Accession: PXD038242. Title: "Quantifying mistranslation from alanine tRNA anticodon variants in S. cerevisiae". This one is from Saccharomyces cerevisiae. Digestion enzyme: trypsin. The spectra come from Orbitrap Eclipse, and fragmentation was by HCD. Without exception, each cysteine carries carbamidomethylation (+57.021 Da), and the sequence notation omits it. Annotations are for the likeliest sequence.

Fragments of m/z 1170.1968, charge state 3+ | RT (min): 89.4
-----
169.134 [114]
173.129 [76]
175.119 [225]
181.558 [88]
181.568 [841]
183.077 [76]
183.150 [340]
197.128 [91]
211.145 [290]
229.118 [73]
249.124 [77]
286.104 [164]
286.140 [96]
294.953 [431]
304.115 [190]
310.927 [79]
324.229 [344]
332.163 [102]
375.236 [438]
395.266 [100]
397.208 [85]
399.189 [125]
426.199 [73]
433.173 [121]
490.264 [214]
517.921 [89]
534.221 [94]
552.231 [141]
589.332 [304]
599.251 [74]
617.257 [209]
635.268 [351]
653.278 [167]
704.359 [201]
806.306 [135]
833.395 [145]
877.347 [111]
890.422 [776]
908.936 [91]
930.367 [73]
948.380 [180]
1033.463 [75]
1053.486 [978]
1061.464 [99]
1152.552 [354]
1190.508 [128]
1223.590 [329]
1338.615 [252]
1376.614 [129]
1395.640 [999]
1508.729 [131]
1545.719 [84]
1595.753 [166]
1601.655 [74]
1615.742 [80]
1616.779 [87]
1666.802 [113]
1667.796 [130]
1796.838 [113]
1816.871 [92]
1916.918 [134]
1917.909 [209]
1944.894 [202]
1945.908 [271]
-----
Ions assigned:
mz,ion
1395.640,y13
1053.486,y9
890.422,y8
375.236,y3
1152.552,y10
635.268,b6-18
1223.590,y11
589.332,y5
1338.615,y12
175.119,y1
490.264,y4
704.359,y6
304.115,b3
653.278,b6
1595.753,y15
286.104,b3-18
833.395,y7
552.231,b5
1508.729,y14
1667.796,y16 isotope
399.189,int PTAE
433.173,b4-18
1666.802,y16
286.140,int IGD
534.221,b5-18
249.124,int TF
Best match: SDTFTTPTAEMM[Oxidation]EAALEASIGDAVYGEDVDTVR
Estimated confidence: 0.50
Lower-ranked matches: SDTFTTPTAEM[Oxidation]MEAALEASIGDAVYGEDVDTVR - 0.45
From protein: Low specificity L-threonine aldolase (GLY1, P37303) | Location: 19-51